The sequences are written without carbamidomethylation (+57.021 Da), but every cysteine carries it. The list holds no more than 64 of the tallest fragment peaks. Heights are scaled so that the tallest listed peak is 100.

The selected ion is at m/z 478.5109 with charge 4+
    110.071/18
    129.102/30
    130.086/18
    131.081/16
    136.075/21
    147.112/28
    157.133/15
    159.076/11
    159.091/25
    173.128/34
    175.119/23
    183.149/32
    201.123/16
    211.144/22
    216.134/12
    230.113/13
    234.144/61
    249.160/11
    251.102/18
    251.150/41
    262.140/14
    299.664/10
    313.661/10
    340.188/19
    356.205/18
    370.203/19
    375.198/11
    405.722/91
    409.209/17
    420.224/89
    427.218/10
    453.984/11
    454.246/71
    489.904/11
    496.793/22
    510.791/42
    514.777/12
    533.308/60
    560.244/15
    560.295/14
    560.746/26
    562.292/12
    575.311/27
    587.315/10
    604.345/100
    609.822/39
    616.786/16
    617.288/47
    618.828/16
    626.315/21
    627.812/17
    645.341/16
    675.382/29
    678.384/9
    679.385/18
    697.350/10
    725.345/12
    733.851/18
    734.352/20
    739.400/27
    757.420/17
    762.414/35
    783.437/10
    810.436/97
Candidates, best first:
* LHHTHIAPLESAAIWSK (secure, 99%)
Elemental formula: C88H135N25O23; Monoisotopic mass: 1910.0163 Da; Error: -0.9 ppm; Matched intensity: 69%; Source protein: Protein TMEPAI (PMEPA1, Q969W9); Neutral mass: 1910.014 Da; Residues the ladder does not order: L1-H2, H3-H5
Annotation:
    110.071/18 Imm-H
    129.102/30 y(1)-H2O
    130.086/18 y(1)-NH3
    131.081/16 internal-SA-CO
    136.075/21 ?
    147.112/28 y(1)
    157.133/15 ?
    159.076/11 internal-SA
    159.091/25 Imm-W
    173.128/34 ?
    175.119/23 ?
    183.149/32 internal-PL-CO
    201.123/16 ?
    211.144/22 internal-PL
    216.134/12 y(2)-H2O
    230.113/13 internal-SAA
    234.144/61 y(2)
    249.160/11 ?
    251.102/18 ?
    251.150/41 b(2)
    262.140/14 ?
    299.664/10 ?
    313.661/10 b(5) 2+
    340.188/19 internal-PLE
    356.205/18 ?
    370.203/19 b(6) 2+
    375.198/11 ?
    405.722/91 b(7) 2+
    409.209/17 ?
    420.224/89 y(3)
    427.218/10 internal-PLES
    453.984/11 ?
    454.246/71 b(8) 2+
    489.904/11 ?
    496.793/22 ?
    510.791/42 b(9) 2+
    514.777/12 ?
    533.308/60 y(4)
    560.244/15 ?
    560.295/14 ?
    560.746/26 ?
    562.292/12 ?
    575.311/27 b(10) 2+
    587.315/10 y(5)-NH3
    604.345/100 y(5)
    609.822/39 b(11)-H2O 2+
    616.786/16 ?
    617.288/47 ?
    618.828/16 b(11) 2+
    626.315/21 b(5)
    627.812/17 ?
    645.341/16 b(12)-H2O 2+
    675.382/29 y(6)
    678.384/9 ?
    679.385/18 ?
    697.350/10 ?
    725.345/12 ?
    733.851/18 ?
    734.352/20 ?
    739.400/27 b(6)
    757.420/17 ?
    762.414/35 y(7)
    783.437/10 ?
    810.436/97 b(7)

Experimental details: Organism(s): Homo sapiens. The sample: strain: U2OS; material: cells; genotype: overexpression of TMEM55B-GFP; extract: GFP immunoprecipitation, gel bands. The digesting enzyme was trypsin. Instrument and fragmentation method: Orbitrap Fusion Lumos, HCD.